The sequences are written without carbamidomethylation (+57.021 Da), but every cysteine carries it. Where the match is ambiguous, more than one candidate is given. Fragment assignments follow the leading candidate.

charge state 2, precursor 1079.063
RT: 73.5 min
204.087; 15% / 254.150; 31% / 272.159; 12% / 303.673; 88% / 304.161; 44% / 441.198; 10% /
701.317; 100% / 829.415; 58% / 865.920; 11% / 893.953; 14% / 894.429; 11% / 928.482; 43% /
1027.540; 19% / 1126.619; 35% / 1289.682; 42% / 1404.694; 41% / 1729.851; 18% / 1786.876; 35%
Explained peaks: 304.16 y2 +ER, 701.32 y6, 829.42 y7 +K, 928.48 y8 +V, 1027.54 y9 +V, 1126.62 y10 +V, 1289.68 y11 +Y, 1404.69 y12 +D, 1729.85 y15 +PDI, 1786.88 y16 +G, 893.95 y16^2+, 272.16 b3 +GLT, 254.15 b3-H2O, 441.20 internal PDID
Proposed peptides:
1. GLTVGPDIDYVVVKPANDER [99%]
Modifications: none; Formula: C95H153N25O32; Monoisotopic mass: 2156.1113 Da; Bond coverage: 11 of 19; Precursor neutral mass: 2156.111 Da

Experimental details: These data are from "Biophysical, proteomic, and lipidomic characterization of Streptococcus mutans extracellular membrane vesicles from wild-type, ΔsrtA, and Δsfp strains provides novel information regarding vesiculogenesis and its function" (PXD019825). Origin (species): Streptococcus mutans serotype C. Experimental condition: material: cytoplasmic membrane; medium: Terleckyj defined medium; genotype: wild type. enzyme=trypsin. MS used: Q Exactive HF.